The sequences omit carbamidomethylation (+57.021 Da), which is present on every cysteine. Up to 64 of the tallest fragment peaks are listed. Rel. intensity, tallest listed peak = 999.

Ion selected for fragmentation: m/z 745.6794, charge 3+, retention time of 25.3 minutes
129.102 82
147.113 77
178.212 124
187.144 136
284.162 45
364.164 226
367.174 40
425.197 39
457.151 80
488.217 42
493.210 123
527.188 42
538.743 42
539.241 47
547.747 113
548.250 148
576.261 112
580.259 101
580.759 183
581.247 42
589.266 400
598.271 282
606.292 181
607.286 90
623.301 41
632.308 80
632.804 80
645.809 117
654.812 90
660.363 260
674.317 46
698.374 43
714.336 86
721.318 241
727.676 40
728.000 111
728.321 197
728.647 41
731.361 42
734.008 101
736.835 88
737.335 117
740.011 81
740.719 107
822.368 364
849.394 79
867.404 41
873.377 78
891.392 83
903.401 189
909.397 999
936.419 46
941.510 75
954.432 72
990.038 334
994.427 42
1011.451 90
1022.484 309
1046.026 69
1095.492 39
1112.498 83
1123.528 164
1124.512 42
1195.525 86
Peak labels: 147.113: y1, 364.164: y3, 493.210: y4, 606.292: y5, 721.318: y6, 822.368: y7, 909.397: y8, 1022.484: y9, 1123.528: y10, 367.174: b3, 867.404: b8, 954.432: b9, 1011.451: b10, 1112.498: b11, 607.286: b12++, 129.102: y1-H2O, 589.266: y5-NH3, 891.392: y8-H2O, 632.308: y12-H2O++, 548.250: b5-NH3, 849.394: b8-H2O, 425.197: b8-H2O++, 994.427: b10-NH3, 547.747: b11-H2O++, 1195.525: b12-H2O, 598.271: b12-H2O++, 654.812: b13-H2O++, 740.011: precursor-NH3+++, 632.804: y12-H2O++ isotope, 1124.512: y10 isotope
Likeliest peptide: QTHPTNSTSGTTLSTDLECGK
Posterior probability: 0.99
Calculated mass: 2234.0121 Da; Share of listed intensity explained: 60%; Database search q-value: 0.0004; Order taken from the database: Q1-H3, P4-T8, C19-G20

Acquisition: Sample conditions: run type: standard; material: synthetic tryptic peptide pool. Fragmentation by HCD; spectra measured on Orbitrap Fusion ETD. These are synthetic peptides, not a digest.